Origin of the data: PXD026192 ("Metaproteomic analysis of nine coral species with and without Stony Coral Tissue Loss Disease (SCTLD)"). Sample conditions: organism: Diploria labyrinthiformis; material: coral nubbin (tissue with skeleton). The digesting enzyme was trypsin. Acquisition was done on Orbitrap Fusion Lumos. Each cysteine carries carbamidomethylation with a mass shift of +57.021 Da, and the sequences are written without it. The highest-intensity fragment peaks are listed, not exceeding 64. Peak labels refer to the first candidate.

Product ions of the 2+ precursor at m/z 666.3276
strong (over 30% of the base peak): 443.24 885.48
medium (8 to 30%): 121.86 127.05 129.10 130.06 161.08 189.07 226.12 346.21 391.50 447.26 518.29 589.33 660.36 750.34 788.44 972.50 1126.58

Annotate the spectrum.
346.21: y3 +AQK, 447.26: y4 +T, 518.29: y5 +A, 589.33: y6 +A, 660.36: y7 +A, 788.44: y8 +Q, 885.48: y9 +P, 443.24: y9^2, 972.50: y10 +S, 189.07: b2 +GM, 129.10: y1-H2O, 161.08: a2, 226.12: internal-PQ

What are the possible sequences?
GMGNSPQAAATAQK
Confidence: 99%

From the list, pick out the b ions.
b2.

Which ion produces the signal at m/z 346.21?
mz=346.21; ion=y3; description=the last 3 residues (AQK), charge 1+

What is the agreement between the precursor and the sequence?
The theoretical m/z is 666.3223, which gives an error of +8.0 ppm.

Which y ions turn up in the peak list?
y3, y4, y5, y6, y7, y8, y9 and y10.